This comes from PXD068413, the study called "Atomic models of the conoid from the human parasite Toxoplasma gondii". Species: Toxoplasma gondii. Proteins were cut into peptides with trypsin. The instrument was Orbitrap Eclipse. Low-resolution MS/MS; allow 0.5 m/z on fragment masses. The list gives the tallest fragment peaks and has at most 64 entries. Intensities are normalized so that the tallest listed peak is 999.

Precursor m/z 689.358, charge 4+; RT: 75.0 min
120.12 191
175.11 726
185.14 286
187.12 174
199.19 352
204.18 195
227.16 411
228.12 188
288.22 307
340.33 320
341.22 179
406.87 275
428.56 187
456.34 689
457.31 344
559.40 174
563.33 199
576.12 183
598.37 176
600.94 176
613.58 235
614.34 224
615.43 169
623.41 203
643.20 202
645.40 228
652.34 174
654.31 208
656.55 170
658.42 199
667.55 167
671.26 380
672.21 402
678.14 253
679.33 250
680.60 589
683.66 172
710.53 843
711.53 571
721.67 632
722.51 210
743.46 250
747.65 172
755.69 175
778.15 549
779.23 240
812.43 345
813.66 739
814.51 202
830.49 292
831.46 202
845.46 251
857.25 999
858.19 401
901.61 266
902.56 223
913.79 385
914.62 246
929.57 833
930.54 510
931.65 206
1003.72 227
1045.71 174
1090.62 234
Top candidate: GRLESAESVISALSYTGHADPPQALGK (confident, 99%)
Modified residues: none | Share of listed intensity explained: 42% | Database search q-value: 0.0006 | From protein: Transmembrane protein (TGME49_311230, A0A125YPQ0) | Residues: 4057-4083 | Precursor neutral mass: 2753.403 Da
Annotated peaks: 187.12 [y2-NH3], 204.18 [y2], 456.34 [b4], 600.94 [b12²⁺], 613.58 [y6], 678.14 [y13²⁺], 710.53 [y7], 721.67 [y14²⁺], 743.46 [b7], 778.15 [y15²⁺], 812.43 [b8-H2O], 813.66 [y16²⁺], 830.49 [b8], 831.46 [b8 isotope], 857.25 [y17²⁺], 913.79 [y18²⁺], 929.57 [b9], 930.54 [b9 isotope], 1090.62 [y11]